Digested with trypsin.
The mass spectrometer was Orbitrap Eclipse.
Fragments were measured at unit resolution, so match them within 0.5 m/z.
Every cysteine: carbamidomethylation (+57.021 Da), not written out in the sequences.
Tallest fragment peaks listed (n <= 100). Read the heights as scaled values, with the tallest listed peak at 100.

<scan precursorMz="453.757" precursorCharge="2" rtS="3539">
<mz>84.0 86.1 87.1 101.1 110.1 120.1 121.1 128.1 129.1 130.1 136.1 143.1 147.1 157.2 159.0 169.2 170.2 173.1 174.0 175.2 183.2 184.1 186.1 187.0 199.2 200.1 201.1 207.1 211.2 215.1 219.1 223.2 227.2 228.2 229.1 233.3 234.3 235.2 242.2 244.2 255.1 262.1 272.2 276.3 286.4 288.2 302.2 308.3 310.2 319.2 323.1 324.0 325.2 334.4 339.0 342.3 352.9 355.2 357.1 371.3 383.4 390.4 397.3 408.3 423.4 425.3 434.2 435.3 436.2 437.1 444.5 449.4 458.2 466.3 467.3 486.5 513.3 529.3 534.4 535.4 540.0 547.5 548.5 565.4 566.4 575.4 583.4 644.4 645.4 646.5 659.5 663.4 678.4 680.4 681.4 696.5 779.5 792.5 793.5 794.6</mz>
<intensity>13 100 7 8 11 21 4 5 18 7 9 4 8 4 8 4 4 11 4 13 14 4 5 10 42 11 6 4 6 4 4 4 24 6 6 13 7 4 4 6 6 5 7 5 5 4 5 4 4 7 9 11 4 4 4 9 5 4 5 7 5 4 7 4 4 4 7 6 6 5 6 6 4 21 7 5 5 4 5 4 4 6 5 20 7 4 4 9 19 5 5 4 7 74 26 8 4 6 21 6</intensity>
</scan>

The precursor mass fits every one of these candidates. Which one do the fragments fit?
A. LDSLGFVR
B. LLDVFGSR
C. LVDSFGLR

B fits best. Ion types: b and y; matched: 6 for A, 12 for B and 4 for C.

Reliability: 0.99
Explained peaks:
120.1	imm(F)
157.2	y1-H2O+
175.2	y1+
199.2	a2+
227.2	b2+
244.2	y2-H2O+
302.2	y3-NH3+
319.2	y3+
342.3	b3+
423.4	b4-H2O+
466.3	y4+
467.3	y4+ iso1
565.4	y5+
566.4	y5+ iso1
645.4	b6+
646.5	b6+ iso1
680.4	y6+
681.4	y6+ iso1
793.5	y7+
794.6	y7+ iso1